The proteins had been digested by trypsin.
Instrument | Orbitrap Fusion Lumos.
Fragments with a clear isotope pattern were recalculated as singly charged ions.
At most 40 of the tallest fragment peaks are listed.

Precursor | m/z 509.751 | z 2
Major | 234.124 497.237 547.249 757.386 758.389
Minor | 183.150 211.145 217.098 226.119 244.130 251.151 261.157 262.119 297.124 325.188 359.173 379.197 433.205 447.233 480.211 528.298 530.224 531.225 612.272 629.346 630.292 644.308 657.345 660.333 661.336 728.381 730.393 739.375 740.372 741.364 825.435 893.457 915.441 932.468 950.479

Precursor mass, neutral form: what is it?
1017.487 Da, calculated as (m/z − 1.00728) × 2.

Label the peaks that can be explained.
261.157 (y2); 433.205 (y4); 547.249 (y5); 660.333 (y6); 757.386 (y7); 379.197 (y7(2+)); 262.119 (b2); 359.173 (b3); 244.130 (y2-17); 530.224 (y5-17); 739.375 (y7-18); 234.124 (a2); 183.150 (internal PL-28); 211.145 (internal PL); 325.188 (internal PLN); 497.237 (internal PLNGD)

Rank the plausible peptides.
NFPLNGDNK
Confidence: secure

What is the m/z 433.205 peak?
m/z 433.205 = y4; the last 4 residues (GDNK), charge 1+.

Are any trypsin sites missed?
Missed cleavages: none.